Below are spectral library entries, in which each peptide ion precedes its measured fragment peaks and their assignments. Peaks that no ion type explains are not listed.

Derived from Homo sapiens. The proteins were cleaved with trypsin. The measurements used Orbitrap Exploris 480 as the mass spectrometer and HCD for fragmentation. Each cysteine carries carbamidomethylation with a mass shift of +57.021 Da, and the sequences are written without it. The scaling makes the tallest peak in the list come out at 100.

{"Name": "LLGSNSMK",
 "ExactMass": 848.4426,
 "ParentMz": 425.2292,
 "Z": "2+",
 "data": [[129.103,35,"y1-H2O"],[130.087,5,"y1-NH3"],[147.113,12,"y1"],[199.181,62,"a2"],[227.176,10,"b2"],[278.154,9,"y2"],[346.137,7,"internal GSNS"],[365.186,5,"y3"],[479.228,5,"y4"],[566.261,6,"y5"],[605.273,6,"y6-H2O"],[623.283,100,"y6"],[736.367,41,"y7"]]}
Assignment confidence: 0.99

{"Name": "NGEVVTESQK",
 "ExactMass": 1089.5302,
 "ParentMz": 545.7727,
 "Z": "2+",
 "data": [[129.103,100,"y1-H2O"],[130.087,19,"y1-NH3"],[144.077,16,"a2"],[147.113,30,"y1"],[172.072,46,"b2"],[258.145,8,"y2-NH3"],[284.088,9,"b3-NH3"],[301.115,54,"b3"],[362.205,20,"y3"],[383.157,9,"b4-NH3"],[491.248,9,"y4"],[592.295,51,"y5"],[691.364,66,"y6"],[790.428,65,"y7"],[919.472,13,"y8"],[976.497,10,"y9"]]}
Assignment confidence: 0.99

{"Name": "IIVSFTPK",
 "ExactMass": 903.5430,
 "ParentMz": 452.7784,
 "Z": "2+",
 "data": [[120.081,17,"Imm-F"],[129.102,11,"y1-H2O"],[130.086,4,"y1-NH3"],[147.113,10,"y1"],[159.113,2,"internal VS-CO"],[185.165,5,"internal IV-CO"],[187.108,4,"internal VS"],[199.181,100,"a2"],[207.113,2,"internal SF-CO"],[213.160,2,"internal IV"],[221.129,2,"internal FT-CO"],[226.155,9,"y2-H2O"],[227.176,31,"b2"],[235.108,2,"internal SF"],[244.166,66,"y2"],[249.124,3,"internal FT"],[316.167,7,"internal VSF-H2O"],[334.176,3,"internal VSF"],[336.156,3,"internal SFT"],[345.213,10,"y3"],[435.224,6,"internal VSFT"],[474.271,3,"y4-H2O"],[492.282,4,"y4"],[561.306,3,"y5-H2O"],[579.314,26,"y5"],[660.371,11,"y6-H2O"],[678.382,87,"y6"],[773.457,2,"y7-H2O"],[791.466,15,"y7"]]}
Assignment confidence: 0.99